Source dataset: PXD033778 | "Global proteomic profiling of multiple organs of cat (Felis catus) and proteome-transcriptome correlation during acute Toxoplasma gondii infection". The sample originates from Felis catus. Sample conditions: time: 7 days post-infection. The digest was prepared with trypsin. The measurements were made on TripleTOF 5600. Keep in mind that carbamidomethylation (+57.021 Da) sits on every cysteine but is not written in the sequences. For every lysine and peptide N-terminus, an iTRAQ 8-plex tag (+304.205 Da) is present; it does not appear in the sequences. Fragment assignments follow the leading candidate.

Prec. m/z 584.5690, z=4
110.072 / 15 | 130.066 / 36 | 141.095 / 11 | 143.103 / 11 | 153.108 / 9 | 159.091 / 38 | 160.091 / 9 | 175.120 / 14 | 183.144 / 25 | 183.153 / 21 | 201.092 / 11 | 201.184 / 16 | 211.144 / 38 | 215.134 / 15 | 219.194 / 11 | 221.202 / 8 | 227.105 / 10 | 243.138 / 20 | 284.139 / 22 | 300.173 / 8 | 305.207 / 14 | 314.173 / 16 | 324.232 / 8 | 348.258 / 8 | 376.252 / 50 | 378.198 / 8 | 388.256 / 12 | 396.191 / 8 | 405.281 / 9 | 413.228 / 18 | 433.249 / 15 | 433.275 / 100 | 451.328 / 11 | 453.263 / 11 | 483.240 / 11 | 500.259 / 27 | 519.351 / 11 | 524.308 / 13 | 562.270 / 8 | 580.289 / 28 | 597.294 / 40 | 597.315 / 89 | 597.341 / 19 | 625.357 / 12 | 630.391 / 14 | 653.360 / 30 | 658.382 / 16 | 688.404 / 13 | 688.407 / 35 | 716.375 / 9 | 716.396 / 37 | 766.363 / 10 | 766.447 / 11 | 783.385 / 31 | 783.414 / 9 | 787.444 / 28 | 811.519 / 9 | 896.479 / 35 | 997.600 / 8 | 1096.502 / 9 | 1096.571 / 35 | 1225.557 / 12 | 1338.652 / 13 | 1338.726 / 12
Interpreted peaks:
y1 175.120
y3 413.228
y4 500.259
y5 597.315
y6 783.385
y7 896.479
y9 1096.571
b1 376.252
b2 433.275
b4 716.396
b5 787.444
b7 997.600
y4-NH3 483.240
y5-NH3 580.289
y6-NH3 766.363
a1 348.258
a2 405.281
a4 688.407
int(PL) 211.144
int(PW) 284.139
int(LW) 300.173
int(LEA) 314.173
int(PLL) 324.232
int(PLLEA) 524.308
imm. H 110.072
imm. W 159.091
Leading candidate: AGPWAPLLEAELWPSHTR
Estimated probability: 99%
Next best: none
Modified residues: only the fixed ones
Elemental formula: C102[13C]7H163N28[15N]O28
Calculated mass: 2334.2428 Da
Mass error: +1.8 ppm
Cleavages seen: 12 of 17
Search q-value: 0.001
Protein: Glycoside hydrolase family 65 central catalytic domain-containing protein (PGGHG, A0ABI7W502)
Residues: 651-668
Taxon: Felis catus
Observed mass: 2334.247 Da
Residues whose order the peaks leave open: P3-W4, P6-L7, L8-E9, A10-E11, H16-T17